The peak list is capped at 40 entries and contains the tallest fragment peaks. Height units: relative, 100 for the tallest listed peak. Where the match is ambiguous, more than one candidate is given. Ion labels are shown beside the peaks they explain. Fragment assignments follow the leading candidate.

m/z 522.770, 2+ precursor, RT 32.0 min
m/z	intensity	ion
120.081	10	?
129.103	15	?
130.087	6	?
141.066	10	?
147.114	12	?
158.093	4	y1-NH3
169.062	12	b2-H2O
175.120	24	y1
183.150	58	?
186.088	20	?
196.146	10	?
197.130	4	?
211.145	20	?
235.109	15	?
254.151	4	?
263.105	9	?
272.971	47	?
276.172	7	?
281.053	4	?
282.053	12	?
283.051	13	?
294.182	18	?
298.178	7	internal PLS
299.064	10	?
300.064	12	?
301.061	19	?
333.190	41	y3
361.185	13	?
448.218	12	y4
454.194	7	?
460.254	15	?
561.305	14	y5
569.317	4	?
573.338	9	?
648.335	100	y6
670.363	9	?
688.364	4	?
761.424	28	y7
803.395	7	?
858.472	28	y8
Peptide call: AN[Deamidated]PLSLDSAR - strong, 85%; or ANPLSLDSAR isolated at M+1 - very weak, 15%
Deamidation and a 13C precursor both add about 1 Da.
Intensity explained: 40%; Bond coverage: 7 of 9

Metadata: The analysed material came from Homo sapiens. Proteolysis was carried out with trypsin. The fragmentation method was HCD.